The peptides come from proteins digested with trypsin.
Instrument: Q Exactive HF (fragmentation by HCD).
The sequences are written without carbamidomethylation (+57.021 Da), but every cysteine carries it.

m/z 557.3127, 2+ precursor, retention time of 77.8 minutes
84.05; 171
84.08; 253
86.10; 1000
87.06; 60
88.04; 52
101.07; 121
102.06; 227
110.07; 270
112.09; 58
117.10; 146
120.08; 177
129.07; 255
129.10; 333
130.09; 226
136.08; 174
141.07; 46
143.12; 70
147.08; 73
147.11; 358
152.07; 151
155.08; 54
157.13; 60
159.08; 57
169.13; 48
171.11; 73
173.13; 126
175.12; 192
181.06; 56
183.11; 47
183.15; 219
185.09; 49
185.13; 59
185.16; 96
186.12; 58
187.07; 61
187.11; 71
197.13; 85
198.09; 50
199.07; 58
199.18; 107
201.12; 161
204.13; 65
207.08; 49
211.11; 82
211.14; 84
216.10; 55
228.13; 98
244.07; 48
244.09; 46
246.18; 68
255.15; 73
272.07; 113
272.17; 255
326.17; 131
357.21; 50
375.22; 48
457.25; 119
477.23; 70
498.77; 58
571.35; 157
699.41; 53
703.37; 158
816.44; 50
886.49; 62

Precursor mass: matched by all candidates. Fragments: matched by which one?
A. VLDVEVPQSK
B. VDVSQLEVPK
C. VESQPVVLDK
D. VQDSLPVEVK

D, sequence VQDSLPVEVK. Matched b and y ion counts: 1 for A, 2 for B, 2 for C and 6 for D.

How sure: 99%
Assigned peaks:
mz,ion
147.11,y1
246.18,y2
375.22,y3
571.35,y5
886.49,y8
228.13,b2
129.10,y1-H2O
130.09,y1-NH3
357.21,y3-H2O
498.77,y9-H2O^2
211.11,b2-NH3
326.17,int. PVE
84.05,imm E-H2O
84.08,imm K-NH3
86.10,imm L/I
88.04,imm D
101.07,imm Q
102.06,imm E